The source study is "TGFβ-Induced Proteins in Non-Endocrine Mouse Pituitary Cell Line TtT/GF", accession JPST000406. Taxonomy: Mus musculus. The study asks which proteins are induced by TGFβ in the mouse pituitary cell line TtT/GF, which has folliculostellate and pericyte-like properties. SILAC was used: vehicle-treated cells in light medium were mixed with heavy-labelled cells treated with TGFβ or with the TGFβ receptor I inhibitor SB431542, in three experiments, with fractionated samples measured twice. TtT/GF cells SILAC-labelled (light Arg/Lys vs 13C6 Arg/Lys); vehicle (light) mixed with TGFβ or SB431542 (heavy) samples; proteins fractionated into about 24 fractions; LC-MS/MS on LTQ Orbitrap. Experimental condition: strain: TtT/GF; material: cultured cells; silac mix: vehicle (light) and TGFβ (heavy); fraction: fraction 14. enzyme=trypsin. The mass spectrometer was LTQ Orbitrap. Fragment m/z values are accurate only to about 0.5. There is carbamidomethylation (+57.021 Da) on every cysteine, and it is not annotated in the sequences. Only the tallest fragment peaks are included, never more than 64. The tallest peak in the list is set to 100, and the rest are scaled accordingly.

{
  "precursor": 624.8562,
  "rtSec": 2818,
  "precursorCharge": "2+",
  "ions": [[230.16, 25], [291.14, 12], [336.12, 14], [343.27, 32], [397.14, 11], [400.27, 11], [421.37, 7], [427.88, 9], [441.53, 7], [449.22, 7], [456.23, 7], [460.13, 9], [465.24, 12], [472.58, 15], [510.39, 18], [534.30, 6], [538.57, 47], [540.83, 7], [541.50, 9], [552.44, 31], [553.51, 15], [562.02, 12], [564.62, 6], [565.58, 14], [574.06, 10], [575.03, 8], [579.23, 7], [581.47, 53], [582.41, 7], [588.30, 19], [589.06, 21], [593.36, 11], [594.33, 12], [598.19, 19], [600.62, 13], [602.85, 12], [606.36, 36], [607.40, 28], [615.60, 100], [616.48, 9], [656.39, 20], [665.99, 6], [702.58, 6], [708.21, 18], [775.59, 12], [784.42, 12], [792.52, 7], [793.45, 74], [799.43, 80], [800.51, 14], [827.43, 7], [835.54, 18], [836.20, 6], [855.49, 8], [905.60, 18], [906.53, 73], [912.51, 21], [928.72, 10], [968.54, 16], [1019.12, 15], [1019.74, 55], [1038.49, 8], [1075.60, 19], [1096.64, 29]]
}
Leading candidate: TQIIHDFLQK[Label:13C(6)]
Confidence: 99%
PTMs: a heavy SILAC label on K10
Theoretical neutral mass: 1247.6970 Da
Precursor error: +0.7 ppm
Cleavages seen: 8 of 9
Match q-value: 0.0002
From protein: DNA ligase 3 (Lig3, P97386)
Position in protein: 285-294
Species: Mus musculus
Explained peaks: precursor-18(2+) at 615.60 | y6 at 793.45 | y7 at 906.53 | y8 at 1019.74 | b3 at 343.27 | b9 at 1096.64 | b2 at 230.16 | y5 at 656.39 | y8(2+) at 510.39 | b8 at 968.54 | b5 at 593.36 | y4 at 541.50 | b7 at 855.49 | b4 at 456.23 | a7 at 827.43